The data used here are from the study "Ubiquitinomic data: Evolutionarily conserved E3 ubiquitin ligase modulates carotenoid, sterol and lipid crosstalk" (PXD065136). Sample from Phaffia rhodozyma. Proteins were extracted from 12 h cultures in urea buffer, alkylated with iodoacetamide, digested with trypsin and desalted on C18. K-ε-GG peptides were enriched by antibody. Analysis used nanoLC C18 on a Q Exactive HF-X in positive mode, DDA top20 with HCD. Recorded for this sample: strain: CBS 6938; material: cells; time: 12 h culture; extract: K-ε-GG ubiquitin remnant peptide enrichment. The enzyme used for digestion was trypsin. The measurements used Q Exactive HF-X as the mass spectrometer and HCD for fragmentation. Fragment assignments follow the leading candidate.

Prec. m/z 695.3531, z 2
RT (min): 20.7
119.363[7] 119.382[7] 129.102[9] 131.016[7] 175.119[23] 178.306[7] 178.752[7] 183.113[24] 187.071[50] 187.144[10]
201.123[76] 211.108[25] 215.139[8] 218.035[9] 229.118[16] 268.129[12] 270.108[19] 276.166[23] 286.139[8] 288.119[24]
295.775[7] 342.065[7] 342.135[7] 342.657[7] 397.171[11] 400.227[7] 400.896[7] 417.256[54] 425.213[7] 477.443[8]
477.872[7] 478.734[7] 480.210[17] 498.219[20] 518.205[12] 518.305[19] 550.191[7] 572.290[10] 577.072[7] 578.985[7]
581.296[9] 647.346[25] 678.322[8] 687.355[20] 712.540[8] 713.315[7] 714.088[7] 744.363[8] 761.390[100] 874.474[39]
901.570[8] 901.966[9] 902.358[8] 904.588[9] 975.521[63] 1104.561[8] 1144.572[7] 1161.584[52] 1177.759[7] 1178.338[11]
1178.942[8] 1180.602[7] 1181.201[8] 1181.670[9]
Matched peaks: 175.119 y1 | 276.166 y2 | 518.305 y3 | 647.346 y4 | 761.390 y5 | 874.474 y6 | 975.521 y7 | 1104.561 y8 | 1161.584 y9 | 581.296 y9^2+ | 229.118 b2 | 286.139 b3 | 744.363 y5-17 | 572.290 y9-18^2+ | 211.108 b2-18 | 268.129 b3-18 | 397.171 b4-18 | 498.219 b5-18 | 201.123 a2 | 187.071 int GE | 187.144 int TI-28 | 215.139 int TI | 270.108 int GET-18 | 288.119 int GET
Top candidate: EVGETINEK[+114.0429]TR (99%)
Modified residues: a diglycine remnant of ubiquitin on K9
Monoisotopic mass: 1388.6896 Da
Cleavages seen: 9 of 10
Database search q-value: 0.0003
Species: Phaffia rhodozyma
Neutral mass: 1388.692 Da